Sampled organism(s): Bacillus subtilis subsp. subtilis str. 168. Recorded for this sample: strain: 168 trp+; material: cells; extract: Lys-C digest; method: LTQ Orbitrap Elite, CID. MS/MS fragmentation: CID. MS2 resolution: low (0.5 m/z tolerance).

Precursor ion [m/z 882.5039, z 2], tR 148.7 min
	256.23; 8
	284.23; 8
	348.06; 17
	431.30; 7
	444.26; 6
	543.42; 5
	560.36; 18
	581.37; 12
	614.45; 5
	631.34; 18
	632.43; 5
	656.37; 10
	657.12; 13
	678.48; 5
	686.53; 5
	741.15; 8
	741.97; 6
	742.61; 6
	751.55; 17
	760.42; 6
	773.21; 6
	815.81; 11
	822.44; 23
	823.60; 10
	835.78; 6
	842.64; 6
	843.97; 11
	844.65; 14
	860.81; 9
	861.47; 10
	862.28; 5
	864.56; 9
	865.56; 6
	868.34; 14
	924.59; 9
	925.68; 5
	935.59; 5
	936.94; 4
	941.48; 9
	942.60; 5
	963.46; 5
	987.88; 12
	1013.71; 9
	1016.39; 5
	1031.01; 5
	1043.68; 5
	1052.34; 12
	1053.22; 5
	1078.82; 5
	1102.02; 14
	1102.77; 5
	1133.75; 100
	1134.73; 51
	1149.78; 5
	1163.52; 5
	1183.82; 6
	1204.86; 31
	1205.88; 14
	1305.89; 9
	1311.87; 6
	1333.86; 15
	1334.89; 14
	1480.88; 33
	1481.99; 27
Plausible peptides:
1) [+57.0215]-LLFEAPTIAGISAYLK (confidence 0.60)
Measured neutral mass: 1762.993 Da
Assignments:
m/z 256.23: a2
m/z 284.23: b2
m/z 431.30: b3
m/z 560.36: b4
m/z 581.37: y5
m/z 631.34: b5
m/z 632.43: b5 isotope
m/z 741.15: y14++
m/z 751.55: y7
m/z 822.44: y8
m/z 823.60: y8 isotope
m/z 924.59: b8-H2O
m/z 925.68: b8-H2O isotope
m/z 935.59: y9
m/z 1013.71: b9
m/z 1133.75: y11
m/z 1134.73: y11 isotope
m/z 1183.82: b11
m/z 1204.86: y12
m/z 1205.88: y12 isotope
m/z 1333.86: y13
m/z 1334.89: y13 isotope
m/z 1480.88: y14
m/z 1481.99: y14 isotope